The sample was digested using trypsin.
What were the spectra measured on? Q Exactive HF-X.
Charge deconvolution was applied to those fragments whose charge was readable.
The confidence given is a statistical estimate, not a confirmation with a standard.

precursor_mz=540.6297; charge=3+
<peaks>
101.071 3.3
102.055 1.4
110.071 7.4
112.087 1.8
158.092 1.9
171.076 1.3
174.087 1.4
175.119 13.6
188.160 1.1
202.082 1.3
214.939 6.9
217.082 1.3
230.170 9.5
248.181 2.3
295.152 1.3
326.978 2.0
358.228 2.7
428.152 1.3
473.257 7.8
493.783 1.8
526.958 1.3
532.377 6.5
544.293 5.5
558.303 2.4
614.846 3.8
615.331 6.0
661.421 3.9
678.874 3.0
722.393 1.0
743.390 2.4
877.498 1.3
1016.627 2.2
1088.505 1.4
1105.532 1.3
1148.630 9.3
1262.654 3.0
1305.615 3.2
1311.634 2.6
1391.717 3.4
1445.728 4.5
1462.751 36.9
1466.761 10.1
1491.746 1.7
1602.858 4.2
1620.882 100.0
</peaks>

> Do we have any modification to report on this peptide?
Yes. The peptide carries the following: a TMT 6/10/11-plex tag on the N-terminus and a TMT 6/10/11-plex tag on K9.

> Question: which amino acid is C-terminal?
Arginine (R)

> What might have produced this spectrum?
  [+229.1629]-QDAAQSEEK[+229.1629]R (firm, 99%)

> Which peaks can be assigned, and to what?
175.119 is y1 | 532.377 is y2 | 661.421 is y3 | 877.498 is y5 | 1262.654 is y9 | 358.228 is b1 | 473.257 is b2 | 544.293 is b3 | 615.331 is b4 | 743.390 is b5 | 1088.505 is b8 | 158.092 is y1-NH3 | 101.071 is Q immonium | 102.055 is E immonium | 112.087 is R-NH3 immonium | 230.170 is tag ion

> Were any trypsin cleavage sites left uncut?
Missed cleavage count: 1; located after K9.

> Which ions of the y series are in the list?
y1, y2, y3, y5 and y9.

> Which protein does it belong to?
Cornulin (CRNN, Q9UBG3), residues 470 to 479.

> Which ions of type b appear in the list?
b1, b2, b3, b4, b5 and b8.